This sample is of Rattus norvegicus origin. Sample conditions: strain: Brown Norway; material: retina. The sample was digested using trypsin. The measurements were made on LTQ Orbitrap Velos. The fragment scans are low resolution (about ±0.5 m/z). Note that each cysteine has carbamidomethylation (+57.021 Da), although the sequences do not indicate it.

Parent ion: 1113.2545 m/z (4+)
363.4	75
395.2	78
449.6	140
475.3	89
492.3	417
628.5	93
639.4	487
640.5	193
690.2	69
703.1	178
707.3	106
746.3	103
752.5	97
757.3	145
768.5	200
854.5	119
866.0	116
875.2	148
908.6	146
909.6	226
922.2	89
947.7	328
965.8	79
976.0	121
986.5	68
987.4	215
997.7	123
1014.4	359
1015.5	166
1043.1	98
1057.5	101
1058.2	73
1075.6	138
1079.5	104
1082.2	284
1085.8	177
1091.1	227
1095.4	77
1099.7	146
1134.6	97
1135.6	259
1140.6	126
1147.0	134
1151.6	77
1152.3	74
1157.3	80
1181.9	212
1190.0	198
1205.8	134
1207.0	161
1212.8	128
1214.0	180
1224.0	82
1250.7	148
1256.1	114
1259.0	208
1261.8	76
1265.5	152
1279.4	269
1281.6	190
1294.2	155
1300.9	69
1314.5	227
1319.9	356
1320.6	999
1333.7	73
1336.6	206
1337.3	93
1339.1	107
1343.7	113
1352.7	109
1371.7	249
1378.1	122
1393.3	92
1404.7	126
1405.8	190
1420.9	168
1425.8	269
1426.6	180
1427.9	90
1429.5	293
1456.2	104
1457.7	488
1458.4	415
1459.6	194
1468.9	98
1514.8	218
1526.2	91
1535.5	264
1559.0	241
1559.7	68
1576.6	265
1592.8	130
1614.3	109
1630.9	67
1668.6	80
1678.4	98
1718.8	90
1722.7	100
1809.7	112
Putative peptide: KGELSDDYPSLQAMGWDGTEVGSFHVQ[Deamidated]SGAWVCSQFPGYR - more likely than not or KGELSDDYPSLQAMGWDGTEVGSFHVQSGAWVCSQFPGYR via the M+1 peak - less likely
From protein: Beta-crystallin A4 (Cryba4, P56374)
Annotation, assuming the first:
- 395.2: y3
- 475.3: y4-NH3
- 492.3: y4
- 639.4: y5
- 640.5: y5 isotope
- 703.1: b13²⁺
- 768.5: b14²⁺
- 854.5: y7
- 908.6: b8
- 947.7: b17²⁺
- 976.0: b18²⁺
- 1014.4: y8
- 1015.5: y8 isotope
- 1057.5: y18²⁺
- 1091.1: b20²⁺
- 1135.6: y20²⁺
- 1140.6: b21²⁺
- 1212.8: b23²⁺
- 1250.7: y22²⁺
- 1279.4: y23²⁺
- 1281.6: y10-H2O
- 1320.6: b36³⁺
- 1333.7: b12
- 1336.6: y24²⁺
- 1352.7: y11-H2O or b37³⁺
- 1404.7: b13
- 1429.5: y25²⁺
- 1458.4: y26²⁺
- 1468.9: b27²⁺
- 1514.8: y13
- 1592.8: b15
- 1614.3: y29-H2O²⁺
- 1718.8: b32²⁺